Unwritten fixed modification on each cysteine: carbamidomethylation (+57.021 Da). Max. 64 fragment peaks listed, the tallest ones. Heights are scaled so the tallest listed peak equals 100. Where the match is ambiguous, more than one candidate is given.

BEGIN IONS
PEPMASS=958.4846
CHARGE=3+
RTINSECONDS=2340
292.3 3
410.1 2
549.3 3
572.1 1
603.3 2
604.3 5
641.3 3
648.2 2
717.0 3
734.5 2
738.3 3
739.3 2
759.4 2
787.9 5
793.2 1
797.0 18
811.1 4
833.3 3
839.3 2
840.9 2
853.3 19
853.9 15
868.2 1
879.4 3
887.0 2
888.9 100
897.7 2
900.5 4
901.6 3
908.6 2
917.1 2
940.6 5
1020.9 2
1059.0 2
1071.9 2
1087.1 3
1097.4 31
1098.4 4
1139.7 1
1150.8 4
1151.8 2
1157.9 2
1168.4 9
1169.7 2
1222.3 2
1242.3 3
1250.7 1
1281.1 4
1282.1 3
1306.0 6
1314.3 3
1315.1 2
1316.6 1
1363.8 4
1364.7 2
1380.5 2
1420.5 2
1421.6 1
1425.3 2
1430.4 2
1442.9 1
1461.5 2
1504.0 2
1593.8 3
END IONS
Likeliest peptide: NNGGGHANHSLFWTVLAPNAGGEPTGAVK
Conf.: highly likely, 90%
Alternative assignments: nothing close
PTMs: none; Elemental formula: C126H189N39O39; Precursor error: +10.9 ppm; Matched intensity: 58%; Bonds covered: 4 of 28; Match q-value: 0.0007; Neutral mass: 2872.432 Da
Assignments:
- 1097.4: y12
- 549.3: y12++
- 1168.4: y13
- 641.3: y14++
- 797.0: b15++
- 853.9: b16++
- 888.9: b17++
- 1087.1: b22++
- 738.3: b14-H2O++
- 787.9: b15-H2O++
- 1098.4: y12 isotope

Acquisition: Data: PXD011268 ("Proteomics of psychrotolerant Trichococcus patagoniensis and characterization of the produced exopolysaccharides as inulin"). In terms of species, the sample is from Trichococcus patagoniensis. Experimental condition: strain: DSM 18806T; material: cells; treatment: growth at 0 °C; extract: French press lysate, in-gel tryptic digest; fraction: gel slice d. Proteins were proteolysed with trypsin. Which instrument and fragmentation? LTQ Orbitrap and CID. Expect fragment mass errors of up to 0.5 m/z.